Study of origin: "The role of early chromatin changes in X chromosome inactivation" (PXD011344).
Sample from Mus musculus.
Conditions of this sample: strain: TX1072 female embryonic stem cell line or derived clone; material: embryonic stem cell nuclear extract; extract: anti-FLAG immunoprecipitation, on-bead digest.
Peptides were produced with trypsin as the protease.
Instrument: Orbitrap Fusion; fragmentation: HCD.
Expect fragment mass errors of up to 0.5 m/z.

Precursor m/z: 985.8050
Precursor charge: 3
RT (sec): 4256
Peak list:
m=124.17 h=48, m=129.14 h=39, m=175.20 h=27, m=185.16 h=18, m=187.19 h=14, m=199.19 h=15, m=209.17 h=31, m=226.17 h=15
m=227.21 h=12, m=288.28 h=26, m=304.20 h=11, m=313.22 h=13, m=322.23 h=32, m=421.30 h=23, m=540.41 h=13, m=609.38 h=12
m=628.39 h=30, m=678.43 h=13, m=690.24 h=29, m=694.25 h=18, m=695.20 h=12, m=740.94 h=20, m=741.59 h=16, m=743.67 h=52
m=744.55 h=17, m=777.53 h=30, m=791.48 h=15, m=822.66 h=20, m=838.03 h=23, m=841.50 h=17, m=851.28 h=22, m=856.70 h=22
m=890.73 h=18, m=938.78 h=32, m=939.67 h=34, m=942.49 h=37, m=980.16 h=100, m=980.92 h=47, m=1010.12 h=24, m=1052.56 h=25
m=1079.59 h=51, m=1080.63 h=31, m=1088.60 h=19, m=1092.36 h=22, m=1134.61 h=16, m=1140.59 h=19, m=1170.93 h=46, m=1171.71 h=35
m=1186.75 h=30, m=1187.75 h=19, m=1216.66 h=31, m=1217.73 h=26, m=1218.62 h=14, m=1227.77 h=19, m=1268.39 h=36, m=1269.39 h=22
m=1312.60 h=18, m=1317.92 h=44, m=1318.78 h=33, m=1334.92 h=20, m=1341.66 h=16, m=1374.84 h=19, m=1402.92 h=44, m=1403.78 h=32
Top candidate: HGIITNWDDMEKIWHHTFYNELR, confident
Molecular formula: C135H191N37O37S
Calculated monoisotopic mass: 2954.3922 Da
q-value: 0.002
Neutral mass: 2954.393 Da
Peak assignments: [(980.16, "p-H2O 3+"), (1079.59, "y8"), (1402.92, "y10"), (942.49, "y7"), (1268.39, "y19 2+"), (938.78, "b15 2+"), (1403.78, "y10 isotope"), (209.17, "y3 2+"), (1080.63, "y8 isotope"), (1216.66, "y9"), (777.53, "b13 2+"), (175.20, "y1"), (288.28, "y2"), (1052.56, "b9"), (1010.12, "y15 2+"), (421.30, "b4"), (1334.92, "b21 2+"), (822.66, "y12 2+"), (1312.60, "b11"), (841.50, "y6"), (540.41, "y8 2+")]